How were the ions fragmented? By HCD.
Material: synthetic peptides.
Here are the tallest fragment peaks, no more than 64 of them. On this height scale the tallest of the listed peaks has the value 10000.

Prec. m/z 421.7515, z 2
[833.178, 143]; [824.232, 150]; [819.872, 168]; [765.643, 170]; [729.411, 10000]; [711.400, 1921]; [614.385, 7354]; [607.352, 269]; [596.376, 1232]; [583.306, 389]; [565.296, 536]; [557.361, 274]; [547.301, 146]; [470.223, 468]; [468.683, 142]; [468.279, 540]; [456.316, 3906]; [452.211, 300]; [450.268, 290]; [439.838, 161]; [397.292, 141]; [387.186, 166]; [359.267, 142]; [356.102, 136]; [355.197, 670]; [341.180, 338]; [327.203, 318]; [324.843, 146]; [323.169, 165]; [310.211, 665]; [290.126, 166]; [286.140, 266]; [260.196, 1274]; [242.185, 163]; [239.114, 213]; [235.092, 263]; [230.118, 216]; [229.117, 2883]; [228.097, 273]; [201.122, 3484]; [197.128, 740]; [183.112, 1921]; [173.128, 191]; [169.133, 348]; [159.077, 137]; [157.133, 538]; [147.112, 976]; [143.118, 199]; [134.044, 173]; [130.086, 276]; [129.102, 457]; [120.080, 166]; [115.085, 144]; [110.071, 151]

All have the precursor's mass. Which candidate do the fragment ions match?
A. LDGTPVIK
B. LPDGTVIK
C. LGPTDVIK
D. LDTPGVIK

Candidate A. In terms of matched b and y ions, the counts are 11 for A, 5 for B, 5 for C and 7 for D.

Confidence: secure, 99%
Annotation: 729.411 (y7+), 614.385 (y6+), 456.316 (y4+), 201.122 (a2+), 229.117 (b2+), 711.400 (y7-H2O+), 260.196 (y2+), 596.376 (y6-H2O+), 147.112 (y1+), 197.128 (internal PV), 355.197 (internal GTPV), 310.211 (internal PVI), 565.296 (b6-H2O+), 129.102 (y1-H2O+), 583.306 (b6+), 169.133 (internal PV-CO), 130.086 (y1-NH3+), 557.361 (y5+), 286.140 (b3+), 387.186 (b4+), 242.185 (y2-H2O+), 359.267 (y3+), 159.077 (internal GT)